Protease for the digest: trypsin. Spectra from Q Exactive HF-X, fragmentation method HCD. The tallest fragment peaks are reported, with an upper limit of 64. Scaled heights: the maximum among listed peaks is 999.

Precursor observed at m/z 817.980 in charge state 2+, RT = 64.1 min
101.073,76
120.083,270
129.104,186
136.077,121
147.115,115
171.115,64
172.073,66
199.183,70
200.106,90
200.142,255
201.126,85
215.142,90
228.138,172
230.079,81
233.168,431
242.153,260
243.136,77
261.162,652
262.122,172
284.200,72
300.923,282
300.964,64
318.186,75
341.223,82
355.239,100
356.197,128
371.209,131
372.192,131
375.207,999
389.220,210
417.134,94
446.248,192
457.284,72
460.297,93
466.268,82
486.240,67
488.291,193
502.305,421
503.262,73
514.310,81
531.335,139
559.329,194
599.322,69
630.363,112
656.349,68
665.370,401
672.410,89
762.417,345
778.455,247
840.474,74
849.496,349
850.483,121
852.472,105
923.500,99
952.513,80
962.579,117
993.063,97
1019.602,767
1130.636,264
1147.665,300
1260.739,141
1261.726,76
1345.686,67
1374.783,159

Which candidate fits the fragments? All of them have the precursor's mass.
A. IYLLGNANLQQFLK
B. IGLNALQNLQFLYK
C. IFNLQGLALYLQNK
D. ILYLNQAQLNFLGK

Candidate C, IFNLQGLALYLQNK. b and y ions matched in the spectrum: 1 for A, 3 for B, 14 for C and 1 for D.

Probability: 0.99
What each peak is: 375.207 b3 | 1019.602 y9 | 261.162 b2 | 233.168 a2 | 502.305 y4 | 665.370 y5 | 849.496 y7 | 1147.665 y10 | 120.083 F immonium | 1130.636 y10-NH3 | 242.153 internal-LQ | 200.142 internal-NL-CO | 778.455 y6 | 389.220 y3 | 488.291 b4 | 129.104 y1-H2O | 228.138 internal-NL | 262.122 internal-FN | 1374.783 b12 | 1260.739 y11 | 372.192 y3-NH3 | 371.209 y3-H2O | 356.197 internal-NLQ | 136.077 Y immonium | 962.579 y8 | 147.115 y1 | 355.239 internal-GLAL | 460.297 a4 | 101.073 Q immonium | 840.474 b8-NH3 | 599.322 b5-NH3 | 656.349 b6-NH3 | 171.115 internal-GL